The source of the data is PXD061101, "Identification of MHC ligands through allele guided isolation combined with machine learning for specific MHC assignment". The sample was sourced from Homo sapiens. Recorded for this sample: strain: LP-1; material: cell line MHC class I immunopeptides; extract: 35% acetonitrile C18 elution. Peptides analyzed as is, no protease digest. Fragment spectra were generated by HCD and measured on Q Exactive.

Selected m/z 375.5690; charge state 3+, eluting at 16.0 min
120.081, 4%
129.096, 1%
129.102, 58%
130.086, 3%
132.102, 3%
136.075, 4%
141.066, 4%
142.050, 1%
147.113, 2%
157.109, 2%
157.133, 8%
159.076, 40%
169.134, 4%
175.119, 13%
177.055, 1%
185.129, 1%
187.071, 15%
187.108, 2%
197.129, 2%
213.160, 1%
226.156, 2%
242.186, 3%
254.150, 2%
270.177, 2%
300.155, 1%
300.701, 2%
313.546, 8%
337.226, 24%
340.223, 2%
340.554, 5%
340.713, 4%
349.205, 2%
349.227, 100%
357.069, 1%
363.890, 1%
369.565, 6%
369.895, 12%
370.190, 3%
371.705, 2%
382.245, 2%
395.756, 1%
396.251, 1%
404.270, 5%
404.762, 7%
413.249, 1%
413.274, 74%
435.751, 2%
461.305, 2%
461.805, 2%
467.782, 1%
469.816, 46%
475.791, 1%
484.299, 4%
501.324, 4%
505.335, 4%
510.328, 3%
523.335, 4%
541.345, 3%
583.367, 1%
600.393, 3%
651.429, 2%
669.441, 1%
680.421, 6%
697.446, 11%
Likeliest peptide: DAIKPVGIRR (prob. 0.99)
Mods: none
Molecular formula: C49H89N17O13
Calculated monoisotopic mass: 1123.6826 Da
Explained intensity: 77%
Cleavages seen: 7 of 9
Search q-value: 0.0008
Taxon: Homo sapiens
Residues the ladder does not order: G7-R9
Matched peaks:
- 157.109: y1-H2O
- 157.133: int AI-CO
- 159.076: a2
- 169.134: int PV-CO
- 175.119: y1
- 185.129: int AI
- 187.071: b2
- 197.129: int PV
- 226.156: int KP
- 242.186: int IK
- 254.150: b5-H2O++
- 300.155: b3
- 300.701: y5++
- 313.546: y8+++
- 337.226: y9+++
- 340.713: y6-NH3++
- 349.227: y6++
- 369.565: p-H2O+++
- 369.895: p-NH3+++
- 382.245: int KPVG
- 404.762: y7-NH3++
- 413.274: y7++
- 461.305: y8-NH3++
- 461.805: y8-NH3++ 13C
- 469.816: y8++
- 475.791: b9++
- 484.299: y4-NH3
- 501.324: y4
- 505.335: y9++
- 523.335: int PVGIR
- 583.367: y5-NH3
- 600.393: y5
- 680.421: y6-NH3
- 697.446: y6